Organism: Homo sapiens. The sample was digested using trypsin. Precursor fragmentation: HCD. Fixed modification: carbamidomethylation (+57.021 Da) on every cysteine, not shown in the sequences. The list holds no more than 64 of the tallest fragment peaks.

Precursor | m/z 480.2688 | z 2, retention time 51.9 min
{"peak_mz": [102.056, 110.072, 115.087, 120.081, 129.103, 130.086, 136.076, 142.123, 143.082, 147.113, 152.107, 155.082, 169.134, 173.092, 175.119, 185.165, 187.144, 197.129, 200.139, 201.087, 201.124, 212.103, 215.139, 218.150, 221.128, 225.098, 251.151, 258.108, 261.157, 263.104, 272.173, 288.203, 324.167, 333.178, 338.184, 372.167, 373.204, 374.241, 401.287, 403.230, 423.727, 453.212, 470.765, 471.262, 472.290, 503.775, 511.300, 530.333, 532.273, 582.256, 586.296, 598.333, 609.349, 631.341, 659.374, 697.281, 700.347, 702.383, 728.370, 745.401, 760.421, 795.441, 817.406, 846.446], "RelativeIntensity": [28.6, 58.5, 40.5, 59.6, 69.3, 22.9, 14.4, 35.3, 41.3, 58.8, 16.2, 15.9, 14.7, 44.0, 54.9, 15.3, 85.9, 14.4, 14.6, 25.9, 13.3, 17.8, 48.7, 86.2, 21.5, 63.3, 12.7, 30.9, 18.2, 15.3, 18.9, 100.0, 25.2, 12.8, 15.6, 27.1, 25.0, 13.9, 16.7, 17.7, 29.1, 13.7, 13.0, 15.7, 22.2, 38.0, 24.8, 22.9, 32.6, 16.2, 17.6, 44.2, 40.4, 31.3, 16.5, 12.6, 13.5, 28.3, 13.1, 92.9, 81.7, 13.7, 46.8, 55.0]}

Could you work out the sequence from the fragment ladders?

With m/z 480.2688 and charge 2+, the precursor has a neutral mass of 958.523 Da.

y ions read from the C-terminal end; the starting point is water plus a proton (19.018):
y1 147.113: +128.095 = K
y2 261.157: +114.044 = N
y3 374.241: +113.084 = L/I
y4 511.300: +137.059 = H
y5 598.333: +87.033 = S
y6 745.401: +147.068 = F
y7 846.446: +101.045 = T
Final y -> MH+: 113.08 = L/I

b series, N-terminal residue first, counted from a proton (1.007):
b2 215.139: +214.132 = a gap, perhaps L/I + T
b? 586.296: +371.157 = an unread stretch
Remainder from the last b ion to MH+ minus water: 355.22 = an unread stretch

Matched peptide: LTFSHLNK. Calculated mass: 958.524 Da. The ladders do not distinguish L from I.

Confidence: 0.99
Fragment matches: imm(H) (110.072), imm(F) (120.081), y1-H2O (129.103), y1-NH3 (130.086), y1 (147.113), a2 (187.144), b2-H2O (197.129), b2 (215.139), y2 (261.157), internal SHL (338.184), internal FSH (372.167), y6²⁺ (373.204), y3 (374.241), y7²⁺ (423.727), precursor-H2O²⁺ (471.262), y4 (511.300), b5 (586.296), y5 (598.333), y6-NH3 (728.370), y6 (745.401), y7 (846.446)